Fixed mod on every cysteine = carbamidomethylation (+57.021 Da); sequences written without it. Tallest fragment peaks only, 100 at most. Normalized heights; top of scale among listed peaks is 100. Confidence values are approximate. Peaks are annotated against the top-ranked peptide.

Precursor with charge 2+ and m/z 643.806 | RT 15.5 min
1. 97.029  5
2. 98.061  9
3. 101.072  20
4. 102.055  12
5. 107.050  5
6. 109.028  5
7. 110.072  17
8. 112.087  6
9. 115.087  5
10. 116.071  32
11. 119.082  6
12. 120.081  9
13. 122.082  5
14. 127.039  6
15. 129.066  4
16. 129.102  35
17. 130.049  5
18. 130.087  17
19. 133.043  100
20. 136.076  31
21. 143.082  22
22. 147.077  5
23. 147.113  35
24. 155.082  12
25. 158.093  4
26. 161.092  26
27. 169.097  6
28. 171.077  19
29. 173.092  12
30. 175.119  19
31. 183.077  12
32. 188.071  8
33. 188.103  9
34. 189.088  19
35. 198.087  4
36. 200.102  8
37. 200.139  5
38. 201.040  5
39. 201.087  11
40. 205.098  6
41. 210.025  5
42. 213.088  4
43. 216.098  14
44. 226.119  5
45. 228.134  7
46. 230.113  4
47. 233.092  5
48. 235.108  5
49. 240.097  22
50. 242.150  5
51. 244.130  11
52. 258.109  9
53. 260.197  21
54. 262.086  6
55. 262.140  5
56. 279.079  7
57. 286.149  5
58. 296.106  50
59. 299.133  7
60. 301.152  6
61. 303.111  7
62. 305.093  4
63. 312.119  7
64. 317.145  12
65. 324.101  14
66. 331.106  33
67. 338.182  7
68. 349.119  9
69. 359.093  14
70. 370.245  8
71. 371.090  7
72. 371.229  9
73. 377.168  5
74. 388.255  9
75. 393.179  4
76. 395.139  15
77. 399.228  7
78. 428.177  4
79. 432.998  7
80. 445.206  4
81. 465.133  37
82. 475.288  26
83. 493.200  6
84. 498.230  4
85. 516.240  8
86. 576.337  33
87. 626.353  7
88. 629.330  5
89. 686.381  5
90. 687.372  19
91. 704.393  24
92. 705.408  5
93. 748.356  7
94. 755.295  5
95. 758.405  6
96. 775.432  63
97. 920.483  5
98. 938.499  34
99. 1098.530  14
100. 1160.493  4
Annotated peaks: 147.11 is y1 +K, 260.20 is y2 +I, 388.26 is y3 +Q, 475.29 is y4 +S, 576.34 is y5 +T, 704.39 is y6 +Q, 775.43 is y7 +A, 938.50 is y8 +Y, 1098.53 is y9 +C, 189.09 is b2 +ST, 349.12 is b3 +C, 129.10 is y1-18, 130.09 is y1-17, 370.25 is y3-18, 371.23 is y3-17, 686.38 is y6-18, 687.37 is y6-17, 758.41 is y7-17, 920.48 is y8-18, 171.08 is b2-18, 331.11 is b3-18, 161.09 is a2, 299.13 is internal-QTS-18, 301.15 is internal-AQT, 317.15 is internal-QTS, 395.14 is internal-CYA, 445.21 is internal-QTSQ, 101.07 is imm(Q), 133.04 is imm(C(cam)), 136.08 is imm(Y)
Leading candidate: STCYAQTSQIK, 99%
Molecular formula: C53H87N15O20S; Explained intensity: 52%; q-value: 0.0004

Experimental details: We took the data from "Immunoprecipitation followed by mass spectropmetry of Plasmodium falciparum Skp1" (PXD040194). Sample from Plasmodium falciparum 3D7. Digest: trypsin. The measurements used Q Exactive HF as the mass spectrometer and HCD for fragmentation.